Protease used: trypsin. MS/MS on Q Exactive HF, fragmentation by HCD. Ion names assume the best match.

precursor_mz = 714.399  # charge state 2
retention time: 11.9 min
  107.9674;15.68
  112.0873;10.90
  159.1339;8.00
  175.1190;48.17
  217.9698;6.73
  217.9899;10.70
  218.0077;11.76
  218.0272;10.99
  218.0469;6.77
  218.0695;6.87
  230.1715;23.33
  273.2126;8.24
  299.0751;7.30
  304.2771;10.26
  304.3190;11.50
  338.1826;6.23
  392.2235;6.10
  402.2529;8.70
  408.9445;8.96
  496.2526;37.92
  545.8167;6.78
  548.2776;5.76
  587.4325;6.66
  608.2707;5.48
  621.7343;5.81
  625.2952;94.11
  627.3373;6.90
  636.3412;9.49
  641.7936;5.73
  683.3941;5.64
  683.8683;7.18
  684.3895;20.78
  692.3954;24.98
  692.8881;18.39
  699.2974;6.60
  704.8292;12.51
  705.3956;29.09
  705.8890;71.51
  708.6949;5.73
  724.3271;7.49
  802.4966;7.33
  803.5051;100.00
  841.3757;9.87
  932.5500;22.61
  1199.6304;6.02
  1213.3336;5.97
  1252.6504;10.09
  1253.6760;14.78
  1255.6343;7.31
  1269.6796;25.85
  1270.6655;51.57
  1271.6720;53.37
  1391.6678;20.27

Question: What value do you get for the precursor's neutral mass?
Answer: A neutral mass of 1426.783 Da follows from (m/z − 1.00728) × 2.

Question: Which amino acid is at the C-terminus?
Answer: R (arginine).

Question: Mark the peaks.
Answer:
175.1190 y1
338.1826 y2
496.2526 y4
625.2952 y5
841.3757 y7
587.4325 b1
803.5051 b3
932.5500 b4
545.8167 b6^2
1253.6760 b7
627.3373 b7^2
608.2707 y5-17
705.3956 p-18^2
705.8890 p-17^2
112.0873 imm. R-17
230.1715 cleaved tag

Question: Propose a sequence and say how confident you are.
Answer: [TMT6plex]-K[TMT6plex]TDEGTYR (95%)